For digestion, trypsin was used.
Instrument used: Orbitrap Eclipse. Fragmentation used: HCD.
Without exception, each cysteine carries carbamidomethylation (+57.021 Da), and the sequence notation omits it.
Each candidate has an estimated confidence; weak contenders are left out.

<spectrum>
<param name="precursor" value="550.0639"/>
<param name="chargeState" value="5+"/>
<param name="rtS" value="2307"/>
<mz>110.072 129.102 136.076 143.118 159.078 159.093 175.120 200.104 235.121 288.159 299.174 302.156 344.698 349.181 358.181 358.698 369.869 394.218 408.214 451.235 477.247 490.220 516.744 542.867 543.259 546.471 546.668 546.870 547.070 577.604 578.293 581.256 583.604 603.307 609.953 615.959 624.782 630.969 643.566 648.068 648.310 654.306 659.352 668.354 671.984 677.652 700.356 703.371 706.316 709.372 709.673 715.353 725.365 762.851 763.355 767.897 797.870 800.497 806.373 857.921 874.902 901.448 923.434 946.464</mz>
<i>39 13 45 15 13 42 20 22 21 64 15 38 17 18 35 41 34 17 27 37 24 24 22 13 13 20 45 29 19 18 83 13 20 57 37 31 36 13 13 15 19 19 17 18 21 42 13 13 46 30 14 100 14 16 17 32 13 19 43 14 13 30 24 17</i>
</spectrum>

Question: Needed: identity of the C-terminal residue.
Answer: Residue: arginine (R).

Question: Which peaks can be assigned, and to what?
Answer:
175.120 → y_1 +R
349.181 → y_3 +SS
477.247 → y_4 +Q
578.293 → y_5 +T
715.353 → y_6 +H
358.181 → y_6(2+)
901.448 → y_7 +W
516.744 → y_8(2+) +M
581.256 → y_9(2+) +E
624.782 → y_10(2+) +S
706.316 → y_11(2+) +Y
762.851 → y_12(2+) +I
806.373 → y_13(2+) +S
874.902 → y_14(2+) +H
583.604 → y_14(3+)
677.652 → y_17(3+) +ANP
159.078 → b_2 +GT
490.220 → b_5 +HHG
603.307 → b_6 +L
302.156 → b_6(2+)
358.698 → b_7(2+) +L
394.218 → b_8(2+) +A
451.235 → b_9(2+) +N
408.214 → b_12(3+) +PHS
668.354 → b_13(2+) +I
857.921 → b_16(2+) +YSE
923.434 → b_17(2+) +M
615.959 → b_17(3+)
797.870 → y_13-17(2+)
659.352 → b_13-18(2+)
546.471 → p-18(5+)
546.668 → p-17(5+)
235.121 → internal PH
299.174 → internal LAN
110.072 → imm(H)
136.076 → imm(Y)
159.093 → imm(W)
546.870 → p-17(5+) iso1
547.070 → p-17(5+) iso2
763.355 → y_12(2+) iso1

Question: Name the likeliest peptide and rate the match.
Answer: {"GTHHGLLANPHSIYSEMWHTQSSR": "99%"}

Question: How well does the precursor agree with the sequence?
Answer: Since the calculated m/z is 550.0639, the error works out to 0.0 ppm.